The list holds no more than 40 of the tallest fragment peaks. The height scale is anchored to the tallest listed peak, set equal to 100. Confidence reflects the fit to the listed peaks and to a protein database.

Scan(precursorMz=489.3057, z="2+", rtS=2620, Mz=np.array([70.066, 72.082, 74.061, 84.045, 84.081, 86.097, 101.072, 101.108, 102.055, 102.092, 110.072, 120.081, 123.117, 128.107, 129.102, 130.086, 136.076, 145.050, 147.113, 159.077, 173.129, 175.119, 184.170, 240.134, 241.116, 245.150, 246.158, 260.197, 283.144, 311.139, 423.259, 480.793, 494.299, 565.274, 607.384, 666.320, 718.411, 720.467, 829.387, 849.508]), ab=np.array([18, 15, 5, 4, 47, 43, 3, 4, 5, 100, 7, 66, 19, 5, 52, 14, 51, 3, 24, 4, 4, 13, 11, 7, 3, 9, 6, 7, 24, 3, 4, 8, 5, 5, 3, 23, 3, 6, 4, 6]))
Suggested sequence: KELIAYLK [secure, 99%]
Modified residues: none
Precursor mass error: +1.2 ppm
Bond coverage: 7 of 7
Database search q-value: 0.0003
From protein: Cytochrome c (CYC, D7FT78)
Position in protein: 92-99
Order taken from the database: none
Peaks accounted for: 84.045 Imm-E-18 | 84.081 Imm-K-17 | 86.097 Imm-L/I | 101.108 a1 | 102.055 Imm-E | 129.102 y1-18 | 130.086 y1-17 | 136.076 Imm-Y | 147.113 y1 | 240.134 b2-18 | 241.116 b2-17 | 260.197 y2 | 423.259 y3 | 480.793 p-17^2 | 494.299 y4 | 607.384 y5 | 718.411 b6 | 720.467 y6 | 849.508 y7

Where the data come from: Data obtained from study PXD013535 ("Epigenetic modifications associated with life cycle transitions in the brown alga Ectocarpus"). Taxonomy: Ectocarpus siliculosus. Recorded for this sample: strain: Ec32; material: histones from isolated nuclei; extract: acid-extracted histones, SDS-PAGE gel band, protease digest. The peptides result from digestion with trypsin. Fragmentation: HCD; instrument: Q Exactive HF-X.